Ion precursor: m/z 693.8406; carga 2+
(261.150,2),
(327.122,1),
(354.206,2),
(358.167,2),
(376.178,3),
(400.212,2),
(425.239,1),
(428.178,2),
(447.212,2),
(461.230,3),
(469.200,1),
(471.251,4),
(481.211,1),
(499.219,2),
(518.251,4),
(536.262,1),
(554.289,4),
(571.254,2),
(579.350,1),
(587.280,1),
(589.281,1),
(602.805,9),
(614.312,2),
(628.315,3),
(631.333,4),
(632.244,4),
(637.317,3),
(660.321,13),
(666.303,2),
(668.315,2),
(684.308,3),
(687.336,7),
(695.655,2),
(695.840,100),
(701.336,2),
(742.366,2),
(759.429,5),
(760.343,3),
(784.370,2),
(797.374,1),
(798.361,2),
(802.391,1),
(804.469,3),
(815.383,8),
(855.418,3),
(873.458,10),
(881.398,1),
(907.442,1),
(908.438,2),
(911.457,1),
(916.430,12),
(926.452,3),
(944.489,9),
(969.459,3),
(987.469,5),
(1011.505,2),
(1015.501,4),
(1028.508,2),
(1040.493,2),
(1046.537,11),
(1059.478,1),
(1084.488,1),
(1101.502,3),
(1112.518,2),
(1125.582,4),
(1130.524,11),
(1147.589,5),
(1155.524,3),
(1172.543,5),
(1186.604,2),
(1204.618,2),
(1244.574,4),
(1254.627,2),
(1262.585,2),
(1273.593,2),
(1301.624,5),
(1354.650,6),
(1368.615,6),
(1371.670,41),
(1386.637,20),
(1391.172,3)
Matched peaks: 461.230: y4, 589.281: y5 +Q, 815.383: y7 +EP, 916.430: y8 +T, 987.469: y9 +A, 1101.502: y10 +N, 1172.543: y11 +A, 1273.593: y12 +T, 400.212: b4, 471.251: b5 +A, 701.336: b7 +TE, 926.452: b9 +PQ, 1125.582: b11 +KA, 1254.627: b12 +E, 797.374: y7-H2O, 798.361: y7-NH3, 969.459: y9-H2O, 1084.488: y10-NH3, 1155.524: y11-NH3, 554.289: b6-H2O, 684.308: b7-NH3, 908.438: b9-H2O
Candidate: ITANATEPQKAEN
Certainty: 99%
Could also be: none
Mods: none | Molecular formula: C57H95N17O23 | Calculated mass: 1385.6787 Da | Precursor error: -8.7 ppm | Share of listed intensity explained: 18% | Source protein: FXYD domain-containing ion transport regulator 6 (FXYD6, Q9H0Q3) | Taxon: Homo sapiens | Measured neutral mass: 1385.667 Da | Residues whose order the peaks leave open: K10-A11

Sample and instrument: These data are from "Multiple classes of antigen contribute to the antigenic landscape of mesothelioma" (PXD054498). Species sampled: Homo sapiens. Conditions of this sample: material: pleural effusion cells; clinical group: epithelioid malignant pleural mesothelioma; extract: HLA class I peptides (W6/32 immunoprecipitation). These peptides were analyzed without prior protease digestion. Analysis was carried out on Bruker Daltonics timsTOF series.